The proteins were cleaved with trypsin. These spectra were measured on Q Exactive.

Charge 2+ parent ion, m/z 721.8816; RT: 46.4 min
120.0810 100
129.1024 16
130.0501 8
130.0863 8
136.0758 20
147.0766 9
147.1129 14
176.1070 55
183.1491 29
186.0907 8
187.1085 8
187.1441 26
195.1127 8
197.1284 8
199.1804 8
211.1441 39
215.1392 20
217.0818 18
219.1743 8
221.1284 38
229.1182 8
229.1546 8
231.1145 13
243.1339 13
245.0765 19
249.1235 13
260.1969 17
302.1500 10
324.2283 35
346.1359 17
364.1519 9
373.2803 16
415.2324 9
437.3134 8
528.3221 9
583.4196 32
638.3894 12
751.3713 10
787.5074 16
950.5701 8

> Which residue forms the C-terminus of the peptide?
Lysine (K)

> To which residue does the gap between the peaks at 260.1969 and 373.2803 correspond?
Gap 113.0834: leucine or isoleucine (L/I), residue mass 113.0841.

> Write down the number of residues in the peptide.
The peptide is 12 residues long.

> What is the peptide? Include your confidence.
FTDEYGFPIIIK
Assignment confidence: confident

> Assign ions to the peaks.
imm. F at 120.0810; int. PI at 211.1441; a2 at 221.1284; int. PII at 324.2283; y5 at 583.4196; int. PI-CO at 183.1491; imm. Y at 136.0758; int. DE at 245.0765; int. TD at 217.0818; b3-H2O at 346.1359; y2 at 260.1969; y1-H2O at 129.1024; y7 at 787.5074; y3 at 373.2803; y1 at 147.1129; b2-H2O at 231.1145; b2 at 249.1235; int. GFP at 302.1500; b3 at 364.1519; int. GFPI at 415.2324; int. PIII at 437.3134; y1-NH3 at 130.0863; y8 at 950.5701

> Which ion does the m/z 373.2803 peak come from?
m/z 373.2803 is labelled y3, which refers to the last 3 residues (IIK), charge 1+.

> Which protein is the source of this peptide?
Pyruvate carboxylase (AA0117_g6085, A0A177DP67, Alternaria alternata), residues 194 to 205; the same sequence is also encoded elsewhere (other genes: 1).

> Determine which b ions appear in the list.
b2 and b3.

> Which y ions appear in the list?
y1, y2, y3, y5, y7 and y8.